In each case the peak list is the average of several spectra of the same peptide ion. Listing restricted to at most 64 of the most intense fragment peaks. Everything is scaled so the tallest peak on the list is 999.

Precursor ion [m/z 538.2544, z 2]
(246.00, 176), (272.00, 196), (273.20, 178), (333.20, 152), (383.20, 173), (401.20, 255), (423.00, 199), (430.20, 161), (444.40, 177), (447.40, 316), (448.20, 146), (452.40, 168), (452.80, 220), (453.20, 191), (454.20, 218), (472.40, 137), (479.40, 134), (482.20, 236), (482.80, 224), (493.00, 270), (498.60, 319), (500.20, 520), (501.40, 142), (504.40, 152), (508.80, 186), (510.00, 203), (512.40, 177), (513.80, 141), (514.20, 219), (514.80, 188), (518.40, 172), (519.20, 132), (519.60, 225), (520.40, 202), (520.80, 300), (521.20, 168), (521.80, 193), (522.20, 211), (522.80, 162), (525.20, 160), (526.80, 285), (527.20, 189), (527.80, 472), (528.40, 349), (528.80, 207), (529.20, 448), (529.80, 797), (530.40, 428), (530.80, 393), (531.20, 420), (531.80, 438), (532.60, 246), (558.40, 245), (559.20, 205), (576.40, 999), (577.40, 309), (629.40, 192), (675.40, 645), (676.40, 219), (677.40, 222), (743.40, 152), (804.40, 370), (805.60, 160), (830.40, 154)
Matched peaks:
mz,ion
333.20,y3
383.20,b4-H2O
401.20,b4
430.20,y4-NH3
447.40,y4
452.40,y8²⁺
500.20,b5
501.40,b5 M+1
510.00,y9²⁺
529.20,precursor-H2O²⁺
576.40,y5
577.40,y5 M+1
629.40,b6
675.40,y6
676.40,y6 M+1
743.40,b7
804.40,y7
805.60,y7 M+1
830.40,b8
First choice: GDVEVENSAR, very high
PTMs: none
Elemental formula: C42H70N14O19
Calculated monoisotopic mass: 1074.4942 Da
Bonds covered: 8 of 9
Stretches of unproven order: A9-R10

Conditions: The sample was sourced from Danio rerio. Dissociation method: CID. Fragment masses are of low resolution, good to about 0.5 m/z.